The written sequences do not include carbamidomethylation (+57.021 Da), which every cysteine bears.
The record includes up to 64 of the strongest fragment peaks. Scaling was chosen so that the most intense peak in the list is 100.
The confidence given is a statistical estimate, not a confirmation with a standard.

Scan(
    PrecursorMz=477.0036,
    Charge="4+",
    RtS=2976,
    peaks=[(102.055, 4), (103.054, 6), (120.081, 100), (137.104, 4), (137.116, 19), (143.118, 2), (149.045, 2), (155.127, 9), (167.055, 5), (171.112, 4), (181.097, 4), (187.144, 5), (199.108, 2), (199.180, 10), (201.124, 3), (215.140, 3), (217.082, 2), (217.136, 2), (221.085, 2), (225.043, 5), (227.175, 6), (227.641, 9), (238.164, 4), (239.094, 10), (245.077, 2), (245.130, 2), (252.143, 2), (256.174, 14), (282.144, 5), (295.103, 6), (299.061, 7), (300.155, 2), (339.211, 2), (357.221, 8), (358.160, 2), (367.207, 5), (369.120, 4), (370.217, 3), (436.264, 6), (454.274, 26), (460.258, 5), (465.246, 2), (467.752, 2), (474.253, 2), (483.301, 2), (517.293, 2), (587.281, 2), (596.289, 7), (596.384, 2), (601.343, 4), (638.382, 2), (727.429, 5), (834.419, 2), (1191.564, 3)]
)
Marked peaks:
- 155.127: y1
- 256.174: y2
- 357.221: y3
- 454.274: y4
- 227.641: y4(2+)
- 601.343: y5
- 252.143: b2
- 517.293: b4
- 245.130: b6(3+)
- 834.419: b7
- 474.253: b8(2+)
- 1191.564: b10
- 596.289: b10(2+)
- 137.116: y1-H2O
- 238.164: y2-H2O
- 339.211: y3-H2O
- 436.264: y4-H2O
- 465.246: b8-H2O(2+)
- 587.281: b10-H2O(2+)
- 171.112: internal PT-CO
- 181.097: internal PT-H2O
- 187.144: internal TL-CO
- 199.108: internal PT
- 215.140: internal TL
- 217.082: internal TD
- 245.077: internal DE
- 282.144: internal PTT-H2O
- 300.155: internal PTT
- 358.160: internal LED
- 367.207: internal EK[Label:13C(6)15N(2)]T
- 102.055: E immonium
- 120.081: F immonium
Sequences that fit:
#1 K[Label:13C(6)15N(2)]DEK[Label:13C(6)15N(2)]TDTLEDLFPTTK[Label:13C(6)15N(2)] (prob. 0.99)
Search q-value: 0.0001
Source protein: X-ray repair cross-complementing protein 5 (XRCC5, P13010)
Location: 466-481
Protein's organism: Homo sapiens
Precursor neutral mass: 1903.985 Da
Stretches of unproven order: K1-D2, E3-K4, T5-D6, E9-D10

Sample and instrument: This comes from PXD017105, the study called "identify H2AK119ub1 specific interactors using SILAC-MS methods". This one is from Homo sapiens. Sample details: strain: HEK293T; material: nuclear extract pull-down; extract: mononucleosome pull-down, in-gel digest; bait: H2AK119ub1 mononucleosome and unmodified H2A mononucleosome mixed. Digestion of the proteins employed trypsin. Which instrument and fragmentation? Q Exactive and HCD.